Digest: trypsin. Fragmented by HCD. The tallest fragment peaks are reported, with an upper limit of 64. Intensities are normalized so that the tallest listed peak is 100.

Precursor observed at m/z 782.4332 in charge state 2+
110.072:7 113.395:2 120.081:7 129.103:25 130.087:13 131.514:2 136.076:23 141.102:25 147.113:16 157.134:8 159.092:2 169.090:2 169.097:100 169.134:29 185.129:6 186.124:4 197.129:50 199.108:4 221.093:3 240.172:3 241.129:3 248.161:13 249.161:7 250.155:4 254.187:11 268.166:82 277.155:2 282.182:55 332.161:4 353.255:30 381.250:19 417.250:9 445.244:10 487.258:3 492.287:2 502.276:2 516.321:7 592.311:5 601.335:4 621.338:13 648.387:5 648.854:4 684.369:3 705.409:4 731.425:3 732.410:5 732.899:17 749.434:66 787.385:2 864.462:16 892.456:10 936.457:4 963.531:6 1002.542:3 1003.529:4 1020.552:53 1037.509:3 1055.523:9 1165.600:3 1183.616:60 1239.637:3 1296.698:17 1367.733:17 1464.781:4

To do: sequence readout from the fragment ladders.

Precursor (2+) at m/z 782.4332: neutral mass 1562.852 Da.

y ladder (C-terminus first), start = water + proton (19.018):
y1 147.113: +128.095 = K
y2 248.161: +101.048 = T
y4 492.287: +244.126 = a gap that could be F + P, or L/I + M
y5 648.387: +156.100 = R
y6 749.434: +101.047 = T
y7 864.462: +115.028 = D
y8 963.531: +99.069 = V
y9 1020.552: +57.021 = G
y10 1183.616: +163.064 = Y
y11 1296.698: +113.082 = L/I
y12 1367.733: +71.035 = A
y13 1464.781: +97.048 = P
Difference between MH+ and the last y ion: 99.08 = V

The b-ion series, read from the N-terminus, with a start of 1.007 (one proton):
b2 197.129: +196.122 = a gap that could be P + V
b3 268.166: +71.037 = A
b4 381.250: +113.084 = L/I
b6 601.335: +220.085 = a gap that could be G + Y

Putting the steps together: VPALYGVDTR<gap 244.126>TK. This is not a full sequence. Each L may be isoleucine.

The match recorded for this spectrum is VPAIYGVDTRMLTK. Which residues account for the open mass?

244.126 Da is ML, whose residues add up to 244.125.
Its calculated mass is 1562.849 Da, and the precursor gives 1562.852.

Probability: 99%
Explained peaks:
* 147.11 = y1
* 248.16 = y2
* 492.29 = y4
* 648.39 = y5
* 749.43 = y6
* 864.46 = y7
* 963.53 = y8
* 1020.55 = y9
* 1183.62 = y10
* 592.31 = y10^2+
* 1296.70 = y11
* 648.85 = y11^2+
* 1367.73 = y12
* 684.37 = y12^2+
* 1464.78 = y13
* 732.90 = y13^2+
* 197.13 = b2
* 268.17 = b3
* 381.25 = b4
* 601.34 = b6
* 129.10 = y1-H2O
* 130.09 = y1-NH3
* 731.43 = y6-H2O
* 732.41 = y6-NH3
* 1002.54 = y9-H2O
* 1003.53 = y9-NH3
* 1165.60 = y10-H2O
* 250.16 = b3-H2O
* 169.13 = a2
* 240.17 = a3
* 353.26 = a4
* 141.10 = internal PA-CO
* 157.13 = internal AI-CO
* 169.10 = internal PA
* 185.13 = internal AI
* 221.09 = internal YG
* 249.16 = internal IY-CO
* 277.16 = internal IY
* 282.18 = internal PAI
* 445.24 = internal PAIY
* 136.08 = imm Y